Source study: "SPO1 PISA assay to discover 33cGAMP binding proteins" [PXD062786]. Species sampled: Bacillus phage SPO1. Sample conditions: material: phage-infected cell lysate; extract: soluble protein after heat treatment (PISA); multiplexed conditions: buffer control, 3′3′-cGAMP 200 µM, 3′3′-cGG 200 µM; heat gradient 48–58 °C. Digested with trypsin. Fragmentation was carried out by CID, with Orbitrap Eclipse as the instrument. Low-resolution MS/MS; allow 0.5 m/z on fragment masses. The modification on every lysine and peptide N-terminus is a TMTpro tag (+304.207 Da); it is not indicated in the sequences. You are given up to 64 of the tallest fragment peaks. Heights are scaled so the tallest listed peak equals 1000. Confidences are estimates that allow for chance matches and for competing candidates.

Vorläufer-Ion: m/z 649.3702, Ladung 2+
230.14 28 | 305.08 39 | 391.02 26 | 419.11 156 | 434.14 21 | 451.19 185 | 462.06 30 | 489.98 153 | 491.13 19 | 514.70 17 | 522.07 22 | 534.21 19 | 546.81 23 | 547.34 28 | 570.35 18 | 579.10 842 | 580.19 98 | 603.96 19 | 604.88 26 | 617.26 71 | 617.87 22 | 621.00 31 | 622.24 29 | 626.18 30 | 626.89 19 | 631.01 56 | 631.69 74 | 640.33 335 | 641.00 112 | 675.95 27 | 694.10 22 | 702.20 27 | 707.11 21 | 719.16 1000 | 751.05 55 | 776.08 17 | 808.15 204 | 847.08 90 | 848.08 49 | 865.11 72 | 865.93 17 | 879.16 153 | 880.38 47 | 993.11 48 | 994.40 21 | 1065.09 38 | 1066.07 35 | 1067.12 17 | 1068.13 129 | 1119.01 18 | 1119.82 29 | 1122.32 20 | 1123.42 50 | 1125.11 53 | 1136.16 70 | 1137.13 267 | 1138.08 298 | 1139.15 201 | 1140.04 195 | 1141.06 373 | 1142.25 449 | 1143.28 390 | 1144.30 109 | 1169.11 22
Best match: NAGGDGAK, 99%
Modified residues: only the fixed ones | Calculated monoisotopic mass: 1296.7283 Da | Precursor mass error: -1.9 ppm | Intensity explained: 50% | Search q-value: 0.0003 | Stretches of unproven order: none
Assignments: 391.02 is a1 | 419.11 is b1 | 434.14 is y1-NH3 | 451.19 is y1 | 462.06 is a2 | 489.98 is b2 | 491.13 is b2 iso1 | 522.07 is y2 | 579.10 is y3 | 580.19 is y3 iso1 | 640.33 is parent-H2O++ | 641.00 is parent-NH3++ | 694.10 is y4 | 702.20 is b5-NH3 | 719.16 is b5 | 751.05 is y5 | 776.08 is b6 | 808.15 is y6 | 847.08 is b7 | 848.08 is b7 iso1 | 879.16 is y7